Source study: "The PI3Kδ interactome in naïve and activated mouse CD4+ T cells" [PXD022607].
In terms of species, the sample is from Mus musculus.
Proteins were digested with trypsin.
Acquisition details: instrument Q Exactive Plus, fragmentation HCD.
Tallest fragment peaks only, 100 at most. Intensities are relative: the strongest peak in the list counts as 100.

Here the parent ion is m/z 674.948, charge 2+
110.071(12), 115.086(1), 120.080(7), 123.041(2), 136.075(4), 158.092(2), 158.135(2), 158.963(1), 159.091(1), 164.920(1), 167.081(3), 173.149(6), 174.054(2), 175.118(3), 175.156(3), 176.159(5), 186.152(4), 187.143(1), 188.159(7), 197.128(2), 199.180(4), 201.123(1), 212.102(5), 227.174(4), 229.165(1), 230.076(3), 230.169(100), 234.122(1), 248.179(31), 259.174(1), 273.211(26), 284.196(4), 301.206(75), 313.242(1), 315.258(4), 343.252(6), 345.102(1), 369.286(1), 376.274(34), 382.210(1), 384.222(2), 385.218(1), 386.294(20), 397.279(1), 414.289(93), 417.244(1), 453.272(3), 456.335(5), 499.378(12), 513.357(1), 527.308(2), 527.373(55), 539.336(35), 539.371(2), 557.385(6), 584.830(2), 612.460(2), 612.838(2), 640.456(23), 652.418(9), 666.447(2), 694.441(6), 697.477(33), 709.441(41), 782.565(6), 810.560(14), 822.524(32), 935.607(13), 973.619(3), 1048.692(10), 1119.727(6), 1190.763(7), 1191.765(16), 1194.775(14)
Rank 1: [TMT6plex]-ALILGIYK[TMT6plex] (prob. 99%)
Modified residues: a TMT 6/10/11-plex tag on the N-terminus and a TMT 6/10/11-plex tag on K8 | Elemental formula: C60[13C]8H115N11[15N]2O14 | Calculated mass: 1347.8896 Da | Explained intensity: 77% | Organism: Mus musculus | Measured neutral mass: 1347.881 Da | Order not fixed by the main ion series: none
Peak assignments:
* 136.08 = immonium Y
* 199.18 = LI-CO internal
* 227.17 = LI internal
* 230.17 = intact tag
* 273.21 = a1
* 284.20 = ILG internal
* 301.21 = b1
* 376.27 = y1
* 386.29 = a2
* 397.28 = LILG internal
* 414.29 = b2
* 499.38 = a3
* 527.37 = b3
* 539.34 = y2
* 612.46 = a4
* 640.46 = b4
* 652.42 = y3
* 697.48 = b5
* 709.44 = y4
* 782.57 = a6
* 810.56 = b6
* 822.52 = y5
* 935.61 = y6
* 973.62 = b7
* 1048.69 = y7